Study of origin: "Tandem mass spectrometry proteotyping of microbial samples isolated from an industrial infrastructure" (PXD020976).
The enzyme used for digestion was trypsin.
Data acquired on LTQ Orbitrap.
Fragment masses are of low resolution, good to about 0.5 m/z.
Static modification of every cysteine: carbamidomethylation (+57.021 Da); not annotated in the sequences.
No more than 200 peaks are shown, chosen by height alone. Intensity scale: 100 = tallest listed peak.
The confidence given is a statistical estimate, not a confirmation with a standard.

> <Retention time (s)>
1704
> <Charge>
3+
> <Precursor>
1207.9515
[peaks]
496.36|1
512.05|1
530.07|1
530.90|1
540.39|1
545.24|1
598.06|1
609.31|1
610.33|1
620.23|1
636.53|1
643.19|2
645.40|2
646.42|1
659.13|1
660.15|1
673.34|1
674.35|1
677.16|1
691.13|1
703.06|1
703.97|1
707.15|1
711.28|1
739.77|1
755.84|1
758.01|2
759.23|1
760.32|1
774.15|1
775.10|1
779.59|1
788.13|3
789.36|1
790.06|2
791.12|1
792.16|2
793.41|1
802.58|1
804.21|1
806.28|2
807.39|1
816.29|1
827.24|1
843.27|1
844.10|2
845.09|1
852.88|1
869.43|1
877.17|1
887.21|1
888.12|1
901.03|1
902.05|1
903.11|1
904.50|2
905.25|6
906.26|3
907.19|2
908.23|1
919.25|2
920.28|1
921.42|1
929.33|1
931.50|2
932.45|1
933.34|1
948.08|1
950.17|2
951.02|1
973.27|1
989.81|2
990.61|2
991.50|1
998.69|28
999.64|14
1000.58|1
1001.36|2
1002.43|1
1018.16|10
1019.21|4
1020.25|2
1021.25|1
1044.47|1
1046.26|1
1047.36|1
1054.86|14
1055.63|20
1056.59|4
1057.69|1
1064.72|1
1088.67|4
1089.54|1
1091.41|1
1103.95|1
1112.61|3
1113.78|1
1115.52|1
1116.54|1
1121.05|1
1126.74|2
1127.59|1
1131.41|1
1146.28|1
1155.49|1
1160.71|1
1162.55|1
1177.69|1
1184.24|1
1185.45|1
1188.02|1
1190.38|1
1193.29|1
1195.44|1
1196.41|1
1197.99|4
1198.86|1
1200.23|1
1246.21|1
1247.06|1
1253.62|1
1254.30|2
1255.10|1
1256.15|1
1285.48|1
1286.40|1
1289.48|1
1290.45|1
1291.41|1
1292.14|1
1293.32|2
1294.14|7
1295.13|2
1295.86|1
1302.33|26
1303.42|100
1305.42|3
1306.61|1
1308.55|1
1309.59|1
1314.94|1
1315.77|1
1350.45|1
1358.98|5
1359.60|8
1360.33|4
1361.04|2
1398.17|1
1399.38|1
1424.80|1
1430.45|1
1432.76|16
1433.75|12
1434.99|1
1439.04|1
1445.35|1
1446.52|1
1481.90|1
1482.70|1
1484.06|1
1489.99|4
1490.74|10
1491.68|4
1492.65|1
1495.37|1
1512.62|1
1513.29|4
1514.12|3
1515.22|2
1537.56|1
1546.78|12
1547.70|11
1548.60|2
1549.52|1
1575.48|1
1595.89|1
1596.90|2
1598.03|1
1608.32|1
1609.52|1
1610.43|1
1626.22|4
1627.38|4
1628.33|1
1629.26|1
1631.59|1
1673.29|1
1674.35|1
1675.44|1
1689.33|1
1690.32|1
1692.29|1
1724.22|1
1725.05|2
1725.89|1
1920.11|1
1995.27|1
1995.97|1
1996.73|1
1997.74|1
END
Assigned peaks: 645.40: y10^2, 788.13: y13^2 +GID, 950.17: y16^2 +PVQ, 998.69: y17^2 +P, 1054.86: y18^2 +I, 1112.61: y19^2 +D, 1254.30: y22^2 +SPV, 1302.33: y23^2 +P, 1359.60: y24^2 +L, 1432.76: y25^2 +F, 1490.74: y26^2 +D, 1546.78: y27^2 +I, 905.25: b8, 906.26: b8 isotope
First choice: MLDAVIDFLPSPVDIPPVQGIDENDEEKKLER (secure)
Elemental formula: C160H257N39O54S | Precursor mass error: +1.2 ppm | Measured neutral mass: 3620.833 Da | Residues whose order the peaks leave open: M1-V5, S11-V13, P17-Q19, G20-D22, E23-R32